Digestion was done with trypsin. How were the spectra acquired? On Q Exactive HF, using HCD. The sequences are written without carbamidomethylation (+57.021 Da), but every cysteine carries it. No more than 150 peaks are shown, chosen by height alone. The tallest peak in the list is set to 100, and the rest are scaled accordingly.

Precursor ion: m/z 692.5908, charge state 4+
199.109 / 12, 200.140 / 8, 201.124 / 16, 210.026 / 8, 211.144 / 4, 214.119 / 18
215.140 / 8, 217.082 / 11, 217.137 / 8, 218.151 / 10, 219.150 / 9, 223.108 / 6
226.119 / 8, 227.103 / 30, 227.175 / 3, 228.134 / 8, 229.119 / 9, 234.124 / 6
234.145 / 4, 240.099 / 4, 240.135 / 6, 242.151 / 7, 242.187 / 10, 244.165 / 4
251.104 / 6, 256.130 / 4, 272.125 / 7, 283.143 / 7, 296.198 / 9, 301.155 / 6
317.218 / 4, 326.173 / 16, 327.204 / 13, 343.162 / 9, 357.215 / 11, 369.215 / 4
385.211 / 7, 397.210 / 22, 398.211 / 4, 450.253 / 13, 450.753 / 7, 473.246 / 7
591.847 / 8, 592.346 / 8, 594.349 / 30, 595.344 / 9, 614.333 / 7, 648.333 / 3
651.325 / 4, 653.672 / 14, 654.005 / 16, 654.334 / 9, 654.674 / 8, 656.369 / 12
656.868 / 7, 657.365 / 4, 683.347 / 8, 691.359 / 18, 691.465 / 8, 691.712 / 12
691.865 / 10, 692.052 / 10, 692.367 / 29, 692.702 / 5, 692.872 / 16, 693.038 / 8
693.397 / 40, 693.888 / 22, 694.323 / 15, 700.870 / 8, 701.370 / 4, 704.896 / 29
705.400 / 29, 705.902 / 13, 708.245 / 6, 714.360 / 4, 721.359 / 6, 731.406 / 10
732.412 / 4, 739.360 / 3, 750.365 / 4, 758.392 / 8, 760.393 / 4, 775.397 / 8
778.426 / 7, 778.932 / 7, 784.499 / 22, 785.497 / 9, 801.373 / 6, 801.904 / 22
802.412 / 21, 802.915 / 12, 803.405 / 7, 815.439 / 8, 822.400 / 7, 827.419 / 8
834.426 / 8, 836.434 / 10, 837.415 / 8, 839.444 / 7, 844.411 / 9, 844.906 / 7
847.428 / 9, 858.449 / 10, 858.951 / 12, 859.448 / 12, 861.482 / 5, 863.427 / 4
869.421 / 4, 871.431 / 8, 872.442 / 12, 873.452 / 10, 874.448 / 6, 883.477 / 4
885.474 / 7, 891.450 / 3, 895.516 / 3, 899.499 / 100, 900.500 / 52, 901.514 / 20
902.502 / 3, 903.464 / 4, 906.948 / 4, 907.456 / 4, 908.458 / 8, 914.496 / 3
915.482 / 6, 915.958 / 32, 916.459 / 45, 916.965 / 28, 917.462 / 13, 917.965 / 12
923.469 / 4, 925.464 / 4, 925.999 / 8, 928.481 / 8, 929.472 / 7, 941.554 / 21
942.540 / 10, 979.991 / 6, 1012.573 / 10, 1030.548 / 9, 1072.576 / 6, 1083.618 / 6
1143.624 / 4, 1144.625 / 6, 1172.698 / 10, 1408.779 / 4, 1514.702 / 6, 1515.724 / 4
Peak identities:
594.349,y5
731.406,y6 +H
899.499,y8 +PA
450.253,y8(2+)
1012.573,y9 +L
1083.618,y10 +A
591.847,y11(2+) +V
656.369,y12(2+) +E
1408.779,y13 +P
704.896,y13(2+)
778.426,y14(2+) +F
251.104,b2 +YS
708.245,b7-H2O
223.108,a2
326.173,internal PEV
397.210,internal PEVA
398.211,internal PEVA isotope
450.753,y8(2+) isotope
592.346,y11(2+) isotope
656.868,y12(2+) isotope
657.365,y12(2+) 2nd isotope
705.400,y13(2+) isotope
705.902,y13(2+) 2nd isotope
732.412,y6 isotope
778.932,y14(2+) isotope
900.500,y8 isotope
Top hit: YSDN[Deamidated]GTSVSSVNFPEVALPAHPGKHR, low; YSDNGTSVSSVN[Deamidated]FPEVALPAHPGKHR, very low
Measured neutral mass: 2766.334 Da